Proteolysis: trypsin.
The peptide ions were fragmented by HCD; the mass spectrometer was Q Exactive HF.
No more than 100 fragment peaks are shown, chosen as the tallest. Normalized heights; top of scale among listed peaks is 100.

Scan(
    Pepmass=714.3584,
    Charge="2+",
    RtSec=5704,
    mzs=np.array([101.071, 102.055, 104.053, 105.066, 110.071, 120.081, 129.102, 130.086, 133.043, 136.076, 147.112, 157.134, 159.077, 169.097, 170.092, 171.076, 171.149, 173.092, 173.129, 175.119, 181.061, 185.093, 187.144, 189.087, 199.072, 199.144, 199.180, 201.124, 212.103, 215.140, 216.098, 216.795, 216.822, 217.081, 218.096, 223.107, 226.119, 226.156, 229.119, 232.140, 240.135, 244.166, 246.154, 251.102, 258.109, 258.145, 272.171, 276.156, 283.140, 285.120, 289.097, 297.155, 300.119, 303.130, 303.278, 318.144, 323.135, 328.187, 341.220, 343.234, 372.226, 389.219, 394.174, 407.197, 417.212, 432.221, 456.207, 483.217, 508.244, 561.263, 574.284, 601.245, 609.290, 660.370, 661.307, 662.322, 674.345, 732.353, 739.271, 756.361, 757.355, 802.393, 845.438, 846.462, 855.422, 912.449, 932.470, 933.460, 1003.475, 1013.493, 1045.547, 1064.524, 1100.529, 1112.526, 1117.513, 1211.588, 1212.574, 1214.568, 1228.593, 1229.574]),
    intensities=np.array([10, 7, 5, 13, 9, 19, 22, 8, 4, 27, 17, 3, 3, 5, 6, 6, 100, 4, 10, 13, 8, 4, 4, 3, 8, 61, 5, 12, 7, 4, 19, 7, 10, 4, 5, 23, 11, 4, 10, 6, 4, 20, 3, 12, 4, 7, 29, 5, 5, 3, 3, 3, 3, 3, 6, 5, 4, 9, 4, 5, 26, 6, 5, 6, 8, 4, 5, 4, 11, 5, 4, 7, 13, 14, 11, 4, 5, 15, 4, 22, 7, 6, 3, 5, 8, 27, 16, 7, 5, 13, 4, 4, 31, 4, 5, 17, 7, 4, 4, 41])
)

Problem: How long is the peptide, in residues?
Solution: Residue count: 13.

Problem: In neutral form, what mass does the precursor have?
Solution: Result 1426.702 Da; calc: (m/z − 1.00728) × 2.

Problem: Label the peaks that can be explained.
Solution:
147.112 y1 +K
276.156 y2 +E
407.197 y3 +M
508.244 y4 +T
609.290 y5 +T
756.361 y6 +F
855.422 y7 +V
912.449 y8 +G
1013.493 y9 +T
1100.529 y10 +S
1229.574 y11 +E
199.144 b2 +VV
328.187 b3 +E
129.102 y1-H2O
130.086 y1-NH3
258.145 y2-H2O
171.149 a2
102.055 imm E
104.053 imm M
120.081 imm F

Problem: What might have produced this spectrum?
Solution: VVESTGVFTTMEK - very high

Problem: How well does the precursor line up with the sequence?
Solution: Compared with the calculated m/z (714.3580), the error amounts to +0.6 ppm.

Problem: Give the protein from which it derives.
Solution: Glyceraldehyde-3-phosphate dehydrogenase (GAPDH, P04406), residues 95 to 107.

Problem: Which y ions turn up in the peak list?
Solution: y1, y2, y3, y4, y5, y6, y7, y8, y9, y10 and y11.

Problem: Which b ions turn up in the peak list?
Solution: b2 and b3.